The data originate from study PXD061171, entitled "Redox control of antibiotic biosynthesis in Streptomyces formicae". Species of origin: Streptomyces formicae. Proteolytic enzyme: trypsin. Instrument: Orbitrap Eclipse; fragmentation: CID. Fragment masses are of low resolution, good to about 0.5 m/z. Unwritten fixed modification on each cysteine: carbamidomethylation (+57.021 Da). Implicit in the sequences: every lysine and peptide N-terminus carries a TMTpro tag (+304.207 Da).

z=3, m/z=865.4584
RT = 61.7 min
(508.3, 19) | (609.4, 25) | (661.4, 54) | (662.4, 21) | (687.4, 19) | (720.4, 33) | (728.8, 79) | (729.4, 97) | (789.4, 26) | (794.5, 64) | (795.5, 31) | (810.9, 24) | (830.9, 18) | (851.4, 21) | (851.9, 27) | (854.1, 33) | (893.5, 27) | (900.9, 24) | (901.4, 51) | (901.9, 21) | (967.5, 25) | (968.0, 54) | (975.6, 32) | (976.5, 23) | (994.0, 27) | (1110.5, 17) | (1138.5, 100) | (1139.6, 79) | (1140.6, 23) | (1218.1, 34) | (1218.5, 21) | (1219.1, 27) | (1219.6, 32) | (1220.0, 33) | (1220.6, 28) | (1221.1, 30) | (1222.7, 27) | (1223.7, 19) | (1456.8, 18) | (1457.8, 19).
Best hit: AAVDAGWYPHSNQVGQTGK (confidence 99%)
Theoretical neutral mass: 2593.3534 Da
Matched intensity: 60%
Backbone bonds with an ion: 9 of 18
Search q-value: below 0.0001
Neutral mass: 2593.353 Da
Peaks accounted for:
508.3 y(2)
609.4 y(3)
661.4 b(4)
662.4 b(4) isotope
728.8 y(11) 2+
789.4 b(6)
794.5 y(5)
795.5 y(5) isotope
810.9 y(12) 2+
851.9 b(13) 2+
893.5 y(6)
901.4 b(14) 2+
967.5 y(15) 2+
975.6 b(7)
976.5 b(7) isotope
994.0 b(16) 2+
1110.5 y(18) 2+ or a(8)
1138.5 b(8)
1139.6 b(8) isotope
1222.7 y(9)
1223.7 y(9) isotope
1456.8 y(11)
1457.8 y(11) isotope